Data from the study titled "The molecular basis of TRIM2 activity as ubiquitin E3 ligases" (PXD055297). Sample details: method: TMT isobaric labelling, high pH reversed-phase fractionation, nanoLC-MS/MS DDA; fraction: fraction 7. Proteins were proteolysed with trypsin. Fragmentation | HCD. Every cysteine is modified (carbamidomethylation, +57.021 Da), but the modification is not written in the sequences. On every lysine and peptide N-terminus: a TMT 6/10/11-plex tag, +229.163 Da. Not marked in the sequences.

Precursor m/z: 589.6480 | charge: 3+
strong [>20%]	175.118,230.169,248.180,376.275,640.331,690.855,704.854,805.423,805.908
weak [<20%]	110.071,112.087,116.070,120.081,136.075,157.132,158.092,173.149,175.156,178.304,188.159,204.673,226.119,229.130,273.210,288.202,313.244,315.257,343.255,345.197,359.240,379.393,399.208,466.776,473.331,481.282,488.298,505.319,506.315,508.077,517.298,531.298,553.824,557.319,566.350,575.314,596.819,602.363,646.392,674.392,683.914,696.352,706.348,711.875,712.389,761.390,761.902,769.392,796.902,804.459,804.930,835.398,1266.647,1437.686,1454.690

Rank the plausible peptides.
* DTKEEMSELAR [99%]

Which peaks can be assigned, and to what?
cleaved tag at 230.169 | b8^2 at 704.854 | y1 at 175.118 | b7^2 at 640.331 | y10^2 at 711.875 | b5^2 at 531.298 | b6^2 at 596.819 | b1 at 345.197 | y3 at 359.240 | b9^2 at 761.390 | y1-NH3 at 158.092 | b4^2 at 466.776 | y7 at 835.398 | y5 at 575.314 | y6 at 706.348 | y2-NH3 at 229.130 | immonium R-NH3 at 112.087

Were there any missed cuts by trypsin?
1 found, after K3.

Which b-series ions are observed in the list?
b1, b4, b5, b6, b7, b8 and b9.

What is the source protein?
Unconventional myosin-XVIIIa (Myo18a, Q9JMH9, Mus musculus), residues 1878 to 1888.